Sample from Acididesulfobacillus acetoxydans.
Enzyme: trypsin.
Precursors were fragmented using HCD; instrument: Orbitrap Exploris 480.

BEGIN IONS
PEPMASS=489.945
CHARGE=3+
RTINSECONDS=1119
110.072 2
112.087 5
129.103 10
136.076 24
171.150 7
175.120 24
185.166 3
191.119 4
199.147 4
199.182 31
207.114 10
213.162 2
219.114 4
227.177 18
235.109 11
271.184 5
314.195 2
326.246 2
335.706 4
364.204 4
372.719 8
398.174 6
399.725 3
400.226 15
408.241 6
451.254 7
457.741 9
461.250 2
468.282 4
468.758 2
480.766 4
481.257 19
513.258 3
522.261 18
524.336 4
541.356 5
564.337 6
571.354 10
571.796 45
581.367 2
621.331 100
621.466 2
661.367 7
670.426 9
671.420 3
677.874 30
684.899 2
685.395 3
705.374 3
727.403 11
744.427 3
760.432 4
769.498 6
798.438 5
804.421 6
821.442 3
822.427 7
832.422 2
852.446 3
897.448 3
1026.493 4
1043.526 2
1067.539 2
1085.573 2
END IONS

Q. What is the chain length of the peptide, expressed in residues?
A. 12 residues.

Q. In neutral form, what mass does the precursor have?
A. 1466.813 Da, the result of (m/z minus 1.00728) times 3.

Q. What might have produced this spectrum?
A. {"ILVVEDEEPIRR": "99%"}

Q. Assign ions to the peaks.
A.
112.087: imm. R-NH3
171.150: internal VV-CO
175.120: y1
185.166: internal LV-CO
199.147: internal VV
199.182: a2
213.162: internal LV
227.177: b2
271.184: y4 2+
314.195: y2-NH3
326.246: b3
335.706: y5 2+
400.226: y6 2+
457.741: y7 2+
513.258: y8-H2O 2+
522.261: y8 2+
524.336: y4-NH3
541.356: y4
571.796: y9 2+
621.331: y10 2+
677.874: y11 2+
897.448: y7-NH3
1026.493: y8-NH3
1043.526: y8

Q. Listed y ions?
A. y1, y4, y5, y6, y7, y8, y9, y10 and y11.